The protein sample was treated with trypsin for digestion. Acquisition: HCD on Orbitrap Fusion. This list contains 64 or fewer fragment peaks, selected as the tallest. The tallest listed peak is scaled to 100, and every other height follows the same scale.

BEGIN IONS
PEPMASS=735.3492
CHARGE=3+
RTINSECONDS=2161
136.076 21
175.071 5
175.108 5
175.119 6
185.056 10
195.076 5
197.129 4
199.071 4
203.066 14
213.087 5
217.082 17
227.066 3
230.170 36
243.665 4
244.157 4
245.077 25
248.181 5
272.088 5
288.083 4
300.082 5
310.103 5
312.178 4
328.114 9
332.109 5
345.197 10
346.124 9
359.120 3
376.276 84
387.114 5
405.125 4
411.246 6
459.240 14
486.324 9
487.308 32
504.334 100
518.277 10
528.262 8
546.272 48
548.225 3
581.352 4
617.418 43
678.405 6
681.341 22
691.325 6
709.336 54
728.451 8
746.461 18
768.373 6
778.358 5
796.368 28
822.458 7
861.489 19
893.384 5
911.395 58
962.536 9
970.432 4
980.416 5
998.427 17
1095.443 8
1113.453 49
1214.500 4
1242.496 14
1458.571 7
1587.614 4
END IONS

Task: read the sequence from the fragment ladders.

Precursor m/z 735.3492, charge 3+, neutral mass 2203.026 Da.

y-ion ladder, read starting at the C-terminus, from H2O plus a proton (19.018):
y1 376.276: +357.258 = K(+229.16)
y2 504.334: +128.058 = Q
y3 617.418: +113.084 = L/I
y4 746.461: +129.043 = E
y5 861.489: +115.028 = D
y6 962.536: +101.047 = T
Last y -> MH+ (whole peptide): 1241.50 = an unread stretch

b ions read from the N-terminal end; the starting point is a proton (1.007):
b1 345.197: +344.190 = D with the terminal +229.16
b2 459.240: +114.043 = N
b3 546.272: +87.032 = S
b4 709.336: +163.064 = Y
b5 796.368: +87.032 = S
b6 911.395: +115.027 = D
b7 998.427: +87.032 = S
b8 1113.453: +115.026 = D
b9 1242.496: +129.043 = E
b11 1458.571: +216.075 = a gap (could be C + L/I, or D + T, or E + S, in either order)
b12 1587.614: +129.043 = E
Delta mass, final b ion to full peptide (MH+ minus water): 598.41 = an unread stretch

Peptide match [+229.1629]-DNSYSDSDETDELQK[+229.1629]; calc. mass 2203.017 Da. These steps cannot tell L from I.

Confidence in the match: confident, 99%
Fragment matches:
136.076 → imm. Y
175.071 → int SD-CO
185.056 → int SD-H2O
199.071 → int TD-H2O
203.066 → int SD
217.082 → int TD
227.066 → int DE-H2O
230.170 → intact tag
244.157 → y2-NH3²⁺
245.077 → int DE
328.114 → int DET-H2O
332.109 → int SDE
345.197 → b1
346.124 → int DET
376.276 → y1
405.125 → int SDSD
459.240 → b2
486.324 → y2-H2O
487.308 → y2-NH3
504.334 → y2
518.277 → a3
528.262 → b3-H2O
546.272 → b3
617.418 → y3
681.341 → a4
691.325 → b4-H2O
709.336 → b4
728.451 → y4-H2O
746.461 → y4
768.373 → a5
778.358 → b5-H2O
796.368 → b5
861.489 → y5
893.384 → b6-H2O
911.395 → b6
962.536 → y6
970.432 → a7
980.416 → b7-H2O
998.427 → b7
1095.443 → b8-H2O
1113.453 → b8
1214.500 → a9
1242.496 → b9
1458.571 → b11
1587.614 → b12